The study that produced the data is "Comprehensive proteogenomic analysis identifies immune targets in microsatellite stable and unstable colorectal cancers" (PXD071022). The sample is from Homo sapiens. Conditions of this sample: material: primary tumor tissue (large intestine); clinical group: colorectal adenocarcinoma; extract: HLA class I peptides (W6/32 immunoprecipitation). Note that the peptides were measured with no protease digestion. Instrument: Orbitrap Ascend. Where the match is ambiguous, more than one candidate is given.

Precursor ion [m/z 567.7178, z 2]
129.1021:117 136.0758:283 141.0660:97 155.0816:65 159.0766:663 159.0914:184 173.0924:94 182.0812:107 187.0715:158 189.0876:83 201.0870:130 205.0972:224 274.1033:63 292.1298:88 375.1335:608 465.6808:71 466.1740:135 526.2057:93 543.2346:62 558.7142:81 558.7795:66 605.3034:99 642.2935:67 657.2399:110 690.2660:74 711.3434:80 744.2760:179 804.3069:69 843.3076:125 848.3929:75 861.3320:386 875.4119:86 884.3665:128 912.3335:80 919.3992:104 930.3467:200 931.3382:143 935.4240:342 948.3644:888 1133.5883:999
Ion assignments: y1 +W at 205.0972, y2 +S at 292.1298, y4 +HN at 543.2346, y5 +M(ox) at 690.2660, y6 +N at 804.3069, y7 +G at 861.3320, y8 +S at 948.3644, b2 +DA at 187.0715, b3 +S at 274.1033, b8 at 843.3076, b9 +S at 930.3467, y4-NH3 at 526.2057, y8-CH4SO at 884.3665, y8-NH3 at 931.3382, y8-NH3++ at 466.1740, b9-H2O at 912.3335, a2 at 159.0766, precursor-H2O++ at 558.7142, W immonium at 159.0914
Proposed peptide: DASGNM(ox)HNSW
P(correct): 99%
Modifications: oxidation on M6 | Mass error: +1.3 ppm | Matched intensity: 50% | Source protein: Serologically defined colon cancer antigen 8 (SDCCAG8, Q86SQ7) | Protein positions: 180-189